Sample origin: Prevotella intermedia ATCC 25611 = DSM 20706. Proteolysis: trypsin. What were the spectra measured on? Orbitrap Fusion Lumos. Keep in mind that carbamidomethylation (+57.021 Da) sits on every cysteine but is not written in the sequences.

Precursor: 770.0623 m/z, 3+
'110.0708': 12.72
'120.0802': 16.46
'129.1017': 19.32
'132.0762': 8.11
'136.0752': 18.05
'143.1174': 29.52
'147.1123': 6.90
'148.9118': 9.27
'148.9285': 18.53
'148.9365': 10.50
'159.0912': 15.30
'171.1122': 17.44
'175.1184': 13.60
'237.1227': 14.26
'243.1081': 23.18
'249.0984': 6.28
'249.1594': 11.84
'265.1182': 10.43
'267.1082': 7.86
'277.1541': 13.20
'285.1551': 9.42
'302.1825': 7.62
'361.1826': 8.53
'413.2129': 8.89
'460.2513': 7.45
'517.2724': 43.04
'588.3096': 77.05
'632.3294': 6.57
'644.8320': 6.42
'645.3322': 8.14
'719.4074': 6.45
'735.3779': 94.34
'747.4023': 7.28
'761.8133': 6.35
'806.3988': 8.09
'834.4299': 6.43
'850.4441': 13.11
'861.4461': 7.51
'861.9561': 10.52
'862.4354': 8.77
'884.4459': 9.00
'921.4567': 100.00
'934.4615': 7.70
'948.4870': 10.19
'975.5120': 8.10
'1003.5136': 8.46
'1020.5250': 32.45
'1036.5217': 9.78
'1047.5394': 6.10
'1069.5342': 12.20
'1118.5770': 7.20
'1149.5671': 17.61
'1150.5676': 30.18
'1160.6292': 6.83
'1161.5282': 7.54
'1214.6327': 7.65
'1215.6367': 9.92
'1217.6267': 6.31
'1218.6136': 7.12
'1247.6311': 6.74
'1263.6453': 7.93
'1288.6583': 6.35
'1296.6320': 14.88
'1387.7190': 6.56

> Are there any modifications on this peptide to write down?
No, nothing to report.

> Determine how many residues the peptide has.
20 residues.

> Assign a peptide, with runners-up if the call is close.
AVNQLDKDKFEVWFAGVGER
Estimated confidence: almost certain, 99%
Could also be: none close

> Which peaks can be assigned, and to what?
120.0802,F immonium
143.1174,a2
159.0912,W immonium
171.1122,b2
175.1184,y1
243.1081,int. NQ
285.1551,b3
361.1826,y3
413.2129,b4
460.2513,y4
517.2724,y5
588.3096,y6
644.8320,b11++
645.3322,b11++ 13C
735.3779,y7
834.4299,y14++
884.4459,b8
921.4567,y8
948.4870,y16++
1020.5250,y9
1069.5342,y18++
1149.5671,y10
1288.6583,b11
1296.6320,y11
1387.7190,b12

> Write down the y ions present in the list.
y1, y3, y4, y5, y6, y7, y8, y9, y10, y11, y14, y16 and y18.